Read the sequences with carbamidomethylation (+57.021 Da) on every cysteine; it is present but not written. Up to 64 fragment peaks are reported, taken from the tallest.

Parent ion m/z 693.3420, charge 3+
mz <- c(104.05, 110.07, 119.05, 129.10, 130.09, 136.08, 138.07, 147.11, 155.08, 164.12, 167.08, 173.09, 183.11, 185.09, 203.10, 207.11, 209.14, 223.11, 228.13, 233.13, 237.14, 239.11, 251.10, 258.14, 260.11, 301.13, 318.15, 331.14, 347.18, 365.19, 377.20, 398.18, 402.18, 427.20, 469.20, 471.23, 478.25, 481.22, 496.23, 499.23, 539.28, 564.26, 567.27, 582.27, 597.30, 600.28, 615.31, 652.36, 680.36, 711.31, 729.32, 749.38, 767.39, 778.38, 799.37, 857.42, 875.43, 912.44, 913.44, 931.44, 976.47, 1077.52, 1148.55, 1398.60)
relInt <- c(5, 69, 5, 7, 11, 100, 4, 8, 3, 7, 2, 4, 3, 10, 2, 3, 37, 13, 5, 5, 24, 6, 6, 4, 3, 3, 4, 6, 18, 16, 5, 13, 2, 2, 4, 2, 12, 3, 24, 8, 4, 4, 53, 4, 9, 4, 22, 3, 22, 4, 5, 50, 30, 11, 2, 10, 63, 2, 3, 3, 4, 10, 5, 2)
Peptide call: HVQMAISYATTPYHTTEK
Confidence in the match: confident, 99%
Formula: C92H140N24O29S; Calculated mass: 2076.9939 Da; Cleavages seen: 15 of 17; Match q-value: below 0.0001; From protein: Oxaloacetate decarboxylase alpha chain (oadA, A0A0B7GW12); Residues: 138-155; Stretches of unproven order: H1-V2, T16-E17
Labelled peaks: 136.08 Y immonium, 110.07 H immonium, 875.43 y7, 567.27 b5, 749.38 b7-18, 209.14 a2, 767.39 b7, 237.14 b2, 496.23 b4, 615.31 y5, 680.36 b6, 347.18 b3-18, 365.19 b3, 223.11 int SY-28, 398.18 int PYH, 478.25 y4, 778.38 y6, 130.09 y1-17, 857.42 y15^2, 185.09 int TT-18, 1077.52 y9, 597.30 y5-18, 499.23 int TPYH, 147.11 y1, 129.10 y1-18, 239.11 int HT, 251.10 int SY, 331.14 int QMA, 104.05 M immonium, 377.20 y3, 1148.55 y10, 729.32 int PYHTTE, 228.13 int VQ, 976.47 y8, 258.14 y2-18, 600.28 int PYHTT, 539.28 a5, 469.20 int HTTE, 173.09 int AT, 913.44 b8-17, 155.08 int AT-18, 301.13 int YH, 652.36 a6, 260.11 int QM, 402.18 int YHT, 912.44 b8-18, 203.10 int TT

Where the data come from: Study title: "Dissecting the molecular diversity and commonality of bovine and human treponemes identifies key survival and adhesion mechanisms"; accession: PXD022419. The sample: material: cell pellet. Protease: trypsin. Instrument | Q Exactive.